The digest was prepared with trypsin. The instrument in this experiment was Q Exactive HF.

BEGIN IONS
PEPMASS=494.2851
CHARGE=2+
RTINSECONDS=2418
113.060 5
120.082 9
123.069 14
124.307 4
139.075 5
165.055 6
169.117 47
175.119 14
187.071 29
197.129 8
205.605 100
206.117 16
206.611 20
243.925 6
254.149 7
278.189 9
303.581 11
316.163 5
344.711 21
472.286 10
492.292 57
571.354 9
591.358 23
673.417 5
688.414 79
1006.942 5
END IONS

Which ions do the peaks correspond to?
175.12 (y1); 492.29 (y4); 591.36 (y5); 688.41 (y6); 344.71 (y6²⁺); 187.07 (b2); 197.13 (int(PV)); 254.15 (int(PVG)); 120.08 (immonium F)

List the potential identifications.
EGIPVGLFR (firm)

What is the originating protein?
THUMP domain-containing protein (PFDSM3638_09685, A0A5C0XXN1), residues 304 to 312.